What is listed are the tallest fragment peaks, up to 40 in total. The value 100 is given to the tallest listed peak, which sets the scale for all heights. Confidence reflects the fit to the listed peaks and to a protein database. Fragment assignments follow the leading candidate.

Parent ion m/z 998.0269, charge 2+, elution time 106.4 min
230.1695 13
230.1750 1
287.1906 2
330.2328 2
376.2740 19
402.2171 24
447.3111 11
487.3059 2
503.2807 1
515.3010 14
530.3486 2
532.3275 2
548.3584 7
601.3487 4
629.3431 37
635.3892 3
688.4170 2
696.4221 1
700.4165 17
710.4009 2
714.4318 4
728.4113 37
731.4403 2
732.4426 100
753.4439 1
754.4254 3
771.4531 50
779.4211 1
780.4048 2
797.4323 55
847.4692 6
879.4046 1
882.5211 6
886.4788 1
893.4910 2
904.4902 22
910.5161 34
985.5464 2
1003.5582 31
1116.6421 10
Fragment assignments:
732.4426,y_5
629.3431,b_4
728.4113,b_5
1003.5582,y_8
402.2171,b_2
904.4902,y_7
376.2740,y_1
700.4165,a_5
515.3010,b_3
230.1695,whole tag
447.3111,y_2
1116.6421,y_9
548.3584,y_3
847.4692,y_6
714.4318,y_5-H2O
601.3487,a_4
635.3892,y_4
487.3059,a_3
287.1906,b_1
710.4009,b_5-H2O
530.3486,y_3-H2O
985.5464,y_8-H2O
886.4788,y_7-H2O
879.4046,b_6
Potential peptides: {"[TMT6plex]-GDINVC[Trioxidation]IVGDPSTAK[TMT6plex]": "90%"}
PTMs: a TMT 6/10/11-plex tag on the N-terminus, trioxidation on C6 and a TMT 6/10/11-plex tag on K15 | Formula: C78[13C]8H145N19[15N]2O30S | Bond coverage: 14 of 14 | Organism: Homo sapiens | Observed mass: 1994.039 Da

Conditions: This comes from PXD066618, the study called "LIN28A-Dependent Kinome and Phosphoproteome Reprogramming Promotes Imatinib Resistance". The sample was obtained from Homo sapiens. Experimental condition: material: cells; medium: IMDM with GlutaMAX and 10% fetal bovine serum; extract: pSer/pThr phosphopeptides (Ti4+-IMAC). For digestion, trypsin was used. The measurements used Q Exactive Plus as the mass spectrometer and HCD for fragmentation.